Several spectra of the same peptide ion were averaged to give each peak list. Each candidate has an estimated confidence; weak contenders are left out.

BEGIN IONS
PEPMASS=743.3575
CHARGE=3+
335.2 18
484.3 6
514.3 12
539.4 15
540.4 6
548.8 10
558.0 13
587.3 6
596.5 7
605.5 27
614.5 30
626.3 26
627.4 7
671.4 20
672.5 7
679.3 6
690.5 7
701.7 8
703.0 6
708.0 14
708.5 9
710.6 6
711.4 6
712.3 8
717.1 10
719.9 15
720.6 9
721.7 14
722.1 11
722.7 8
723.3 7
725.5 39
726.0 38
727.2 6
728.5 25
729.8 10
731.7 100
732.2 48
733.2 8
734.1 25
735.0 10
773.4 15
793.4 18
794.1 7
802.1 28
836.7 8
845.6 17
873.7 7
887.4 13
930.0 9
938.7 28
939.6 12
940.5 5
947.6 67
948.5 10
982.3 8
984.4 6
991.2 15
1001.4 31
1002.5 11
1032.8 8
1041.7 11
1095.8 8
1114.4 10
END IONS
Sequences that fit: {"RPTEPASSNSSLNNFSGFSTK": "99%"}
Formula: C94H146N28O35 | Bond coverage: 11 of 20 | Taxon: Schizosaccharomyces pombe
Peaks accounted for: 335.2 = y3 | 484.3 = b4 | 514.3 = b10²⁺ | 539.4 = y5 | 540.4 = y5 M+1 | 548.8 = b11-H2O²⁺ or y10-H2O²⁺ | 558.0 = y10²⁺ or b11²⁺ | 605.5 = b12-H2O²⁺ | 614.5 = b12²⁺ | 626.3 = y6 | 627.4 = y6 M+1 | 671.4 = b13²⁺ | 701.7 = y13²⁺ | 728.5 = b14²⁺ | 773.4 = y7 | 802.1 = b15²⁺ | 845.6 = b16²⁺ | 887.4 = y8 | 947.6 = b18²⁺ | 984.4 = y9-NH3 | 991.2 = b19²⁺ | 1001.4 = y9 | 1002.5 = y9 M+1 | 1041.7 = b20²⁺ | 1114.4 = y10 or b11

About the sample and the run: Derived from Schizosaccharomyces pombe. The fragmentation method was CID. MS2 resolution: low (0.5 m/z tolerance).